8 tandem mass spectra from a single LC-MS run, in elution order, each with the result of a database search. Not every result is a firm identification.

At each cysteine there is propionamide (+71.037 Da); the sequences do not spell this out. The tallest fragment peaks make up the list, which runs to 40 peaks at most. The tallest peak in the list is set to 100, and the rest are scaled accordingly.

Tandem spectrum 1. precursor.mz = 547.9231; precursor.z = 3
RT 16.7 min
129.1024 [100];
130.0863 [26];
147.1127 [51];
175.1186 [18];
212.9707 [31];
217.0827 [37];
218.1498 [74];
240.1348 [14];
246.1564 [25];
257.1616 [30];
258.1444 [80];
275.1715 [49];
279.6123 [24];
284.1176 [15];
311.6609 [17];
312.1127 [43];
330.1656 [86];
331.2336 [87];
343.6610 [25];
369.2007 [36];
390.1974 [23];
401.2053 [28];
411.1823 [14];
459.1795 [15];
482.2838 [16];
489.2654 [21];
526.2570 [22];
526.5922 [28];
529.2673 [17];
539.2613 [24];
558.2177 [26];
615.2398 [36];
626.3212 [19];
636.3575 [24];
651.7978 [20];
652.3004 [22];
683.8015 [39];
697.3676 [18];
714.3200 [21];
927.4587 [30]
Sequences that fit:
* HCVM(+15.99)GVTEAHVDQK via the M+1 peak (confidence 99%)
PTMs: oxidation on M4 | Calculated monoisotopic mass: 1639.7447 Da | Residues the ladder does not order: H1-C2, T7-E8
Ion assignments:
  147.11 y1
  275.17 y2
  390.20 y3
  489.27 y4
  626.32 y5
  697.37 y6
  927.46 y8
  312.11 b2
  411.18 b3
  558.22 b4
  279.61 b4^2
  615.24 b5
  714.32 b6
  683.80 b12^2
  129.10 y1-H2O
  130.09 y1-NH3
  257.16 y2-H2O
  258.14 y2-NH3
  284.12 a2
  526.26 precursor-CH4SO^3
  330.17 internal VTE
  401.21 internal VTEA
  526.59 precursor-CH4SO^3 isotope

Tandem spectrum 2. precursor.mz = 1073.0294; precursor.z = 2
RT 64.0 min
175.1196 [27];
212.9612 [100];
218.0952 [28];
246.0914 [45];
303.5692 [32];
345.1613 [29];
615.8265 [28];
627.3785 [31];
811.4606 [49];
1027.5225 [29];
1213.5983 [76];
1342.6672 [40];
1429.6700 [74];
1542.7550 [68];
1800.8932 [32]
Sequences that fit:
* CAVGSILSEGEESPSPELIR via the M+1 peak (confidence 99%)
PTMs: only the fixed ones | Calculated monoisotopic mass: 2143.0467 Da | Residues the ladder does not order: C1-A2, G4-I6, G10-E11, E12-S13, P14-S15, P16-I19
Ion assignments:
  175.12 y1
  627.38 y5
  811.46 y7
  1027.52 y9
  1213.60 y11
  1342.67 y12
  1429.67 y13
  1542.76 y14
  246.09 b2
  345.16 b3
  218.10 a2

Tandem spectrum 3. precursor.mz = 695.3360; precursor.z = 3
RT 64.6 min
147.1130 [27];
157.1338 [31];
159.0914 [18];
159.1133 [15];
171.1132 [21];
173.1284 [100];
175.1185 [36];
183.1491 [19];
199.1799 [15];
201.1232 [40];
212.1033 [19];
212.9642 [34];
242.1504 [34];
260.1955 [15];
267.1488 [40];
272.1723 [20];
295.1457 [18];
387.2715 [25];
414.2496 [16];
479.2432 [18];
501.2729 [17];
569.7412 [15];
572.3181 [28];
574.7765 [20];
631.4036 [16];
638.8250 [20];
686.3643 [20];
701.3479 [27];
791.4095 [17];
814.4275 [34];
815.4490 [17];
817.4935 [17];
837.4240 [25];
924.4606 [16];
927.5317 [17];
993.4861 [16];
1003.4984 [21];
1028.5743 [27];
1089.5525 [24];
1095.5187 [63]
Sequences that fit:
* M(+15.99)TGGGFGGCTVTLLEASAAPR via the M+1 peak (confidence 90%)
PTMs: oxidation on M1 | Calculated monoisotopic mass: 2081.9874 Da | Residues the ladder does not order: M1-V11
Ion assignments:
  175.12 y1
  272.17 y2
  414.25 y4
  501.27 y5
  572.32 y6
  701.35 y7
  814.43 y8
  927.53 y9
  1028.57 y10

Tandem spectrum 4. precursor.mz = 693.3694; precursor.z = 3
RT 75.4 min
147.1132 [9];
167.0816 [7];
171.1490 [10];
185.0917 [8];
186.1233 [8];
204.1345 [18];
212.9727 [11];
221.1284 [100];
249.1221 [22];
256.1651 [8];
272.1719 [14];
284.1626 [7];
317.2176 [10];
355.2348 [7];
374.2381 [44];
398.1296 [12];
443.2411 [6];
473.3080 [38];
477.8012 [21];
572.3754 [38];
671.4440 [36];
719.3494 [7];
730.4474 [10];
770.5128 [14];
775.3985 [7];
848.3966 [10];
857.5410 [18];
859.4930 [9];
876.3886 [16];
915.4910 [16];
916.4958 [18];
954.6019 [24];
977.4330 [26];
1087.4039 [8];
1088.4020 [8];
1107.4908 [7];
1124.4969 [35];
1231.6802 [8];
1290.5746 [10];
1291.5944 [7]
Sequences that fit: unassigned

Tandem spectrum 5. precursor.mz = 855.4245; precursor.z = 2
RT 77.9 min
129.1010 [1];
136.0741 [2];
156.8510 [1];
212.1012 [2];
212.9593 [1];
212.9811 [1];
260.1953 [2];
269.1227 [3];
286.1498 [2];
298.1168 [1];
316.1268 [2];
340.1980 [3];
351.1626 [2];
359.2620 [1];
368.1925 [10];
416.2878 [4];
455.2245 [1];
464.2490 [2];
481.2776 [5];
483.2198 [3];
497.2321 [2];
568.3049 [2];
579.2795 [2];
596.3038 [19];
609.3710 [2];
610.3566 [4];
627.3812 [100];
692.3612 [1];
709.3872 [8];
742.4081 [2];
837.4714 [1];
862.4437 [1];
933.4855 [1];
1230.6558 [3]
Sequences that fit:
* EWYPSLAVMQESLR via the M+1 peak (confidence 80%)
Ion assignments:
  862.44 y7
  933.49 y8
  1230.66 y11
  316.13 b2
  298.12 b2-H2O
  136.07 immonium Y

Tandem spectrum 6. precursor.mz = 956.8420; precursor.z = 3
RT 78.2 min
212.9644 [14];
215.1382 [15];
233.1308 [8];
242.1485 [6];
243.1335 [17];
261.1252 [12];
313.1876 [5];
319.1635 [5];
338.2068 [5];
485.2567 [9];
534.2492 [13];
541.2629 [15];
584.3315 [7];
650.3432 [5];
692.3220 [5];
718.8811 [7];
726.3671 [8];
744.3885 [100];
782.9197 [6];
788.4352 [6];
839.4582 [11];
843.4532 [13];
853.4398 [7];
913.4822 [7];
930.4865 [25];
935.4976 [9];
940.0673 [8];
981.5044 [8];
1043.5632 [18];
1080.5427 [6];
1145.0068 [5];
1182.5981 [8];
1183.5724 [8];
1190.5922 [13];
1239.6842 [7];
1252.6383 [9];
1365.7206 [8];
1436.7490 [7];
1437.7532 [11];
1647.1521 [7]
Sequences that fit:
* EIIEVQKDPEALAQLM(+15.99)LSVPLTNDGK via the M+1 peak (confidence 99%)
PTMs: oxidation on M16 | Calculated monoisotopic mass: 2866.4998 Da | Residues the ladder does not order: E1-I2, I3-E4, Q6-A11, P20-L21, T22-N23, D24-K26
Ion assignments:
  319.16 y3
  534.25 y5
  744.39 y7
  843.45 y8
  930.49 y9
  1043.56 y10
  1190.59 y11
  243.13 b2
  485.26 b4
  584.33 b5
  1252.64 b11
  1365.72 b12
  1436.75 b13
  718.88 b13^2
  782.92 b14^2
  839.46 b15^2
  726.37 y7-H2O
  1239.68 y12-CH4SO
  338.21 b3-H2O
  215.14 a2
  233.13 internal LM(+15.99)-CO
  242.15 internal QL
  261.13 internal LM(+15.99)
  313.19 internal LAQ
  541.26 internal PLTND
  1437.75 b13 isotope

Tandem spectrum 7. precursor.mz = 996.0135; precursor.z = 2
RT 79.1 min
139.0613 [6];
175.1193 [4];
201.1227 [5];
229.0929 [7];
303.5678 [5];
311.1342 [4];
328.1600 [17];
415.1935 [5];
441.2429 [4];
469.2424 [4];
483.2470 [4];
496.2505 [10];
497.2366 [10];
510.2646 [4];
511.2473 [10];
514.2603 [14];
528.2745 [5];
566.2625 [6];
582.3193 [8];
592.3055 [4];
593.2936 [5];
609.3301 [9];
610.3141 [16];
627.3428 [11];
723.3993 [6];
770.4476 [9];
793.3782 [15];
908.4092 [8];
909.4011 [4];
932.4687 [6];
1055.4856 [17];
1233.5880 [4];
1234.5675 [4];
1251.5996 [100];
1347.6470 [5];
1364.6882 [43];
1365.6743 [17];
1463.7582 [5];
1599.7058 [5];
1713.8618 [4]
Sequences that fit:
* ISVNNVLPVFDNLM(+31.99)QQK (confidence 90%)
PTMs: dioxidation on M14 | Calculated monoisotopic mass: 1990.0194 Da | Precursor mass error: -3.5 ppm | Residues the ladder does not order: I1-S2, V3-N5, P8-V9, N12-L13, M14-K17
Ion assignments:
  566.26 y4
  793.38 y6
  908.41 y7
  1055.49 y8
  1251.60 y10
  1364.69 y11
  1463.76 y12
  201.12 b2
  528.27 b5
  627.34 b6
  1233.59 y10-H2O
  1234.57 y10-NH3
  1347.65 y11-NH3
  510.26 b5-H2O
  511.25 b5-NH3
  609.33 b6-H2O
  610.31 b6-NH3
  723.40 b7-NH3
  229.09 internal NN
  328.16 internal VNN
  415.19 internal SVNN
  441.24 internal NNVL

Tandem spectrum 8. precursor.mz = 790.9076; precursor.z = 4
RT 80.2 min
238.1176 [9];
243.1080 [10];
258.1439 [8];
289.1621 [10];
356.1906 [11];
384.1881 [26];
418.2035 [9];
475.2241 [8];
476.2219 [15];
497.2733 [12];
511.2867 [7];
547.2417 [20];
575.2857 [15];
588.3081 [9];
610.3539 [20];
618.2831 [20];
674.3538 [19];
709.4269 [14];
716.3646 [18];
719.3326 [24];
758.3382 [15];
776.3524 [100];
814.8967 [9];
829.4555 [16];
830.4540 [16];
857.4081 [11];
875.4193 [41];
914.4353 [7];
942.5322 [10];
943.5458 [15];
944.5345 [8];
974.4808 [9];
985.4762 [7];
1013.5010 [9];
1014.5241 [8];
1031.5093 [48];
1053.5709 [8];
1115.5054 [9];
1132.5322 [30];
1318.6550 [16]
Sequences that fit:
* SGLAM(+15.99)VVNGSAEPSAQLLVSSIGVVGTAEENR via the M+2 peak (confidence 90%)
PTMs: oxidation on M5 | Calculated monoisotopic mass: 3157.5925 Da | Residues the ladder does not order: S1-L3, A4-M5, N8-E12, P13-V19, S20-I22, N31-R32
Ion assignments:
  289.16 y2
  418.20 y3
  547.24 y4
  618.28 y5
  719.33 y6
  776.35 y7
  875.42 y8
  974.48 y9
  1031.51 y10
  1318.66 y13
  258.14 b3
  476.22 b5
  575.29 b6
  674.35 b7
  1132.53 b12
  758.34 y7-H2O
  857.41 y8-H2O
  1013.50 y10-H2O
  511.29 b6-CH4SO
  610.35 b7-CH4SO
  914.44 b10-H2O
  985.48 b11-H2O
  1115.51 b12-NH3
  384.19 internal PSAQ
  497.27 internal PSAQL

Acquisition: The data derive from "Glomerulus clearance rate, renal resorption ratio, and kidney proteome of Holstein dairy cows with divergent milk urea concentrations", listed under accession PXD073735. The sample analysed here came from Bos taurus. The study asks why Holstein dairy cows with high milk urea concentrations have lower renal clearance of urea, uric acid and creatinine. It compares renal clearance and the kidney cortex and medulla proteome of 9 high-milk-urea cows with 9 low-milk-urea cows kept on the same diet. Sample details: strain: German Holstein; material: kidney cortex and medulla; medium: total mixed ration, 15% crude protein. Peptides were generated by digestion with trypsin. Instrument of acquisition: Q Exactive HF.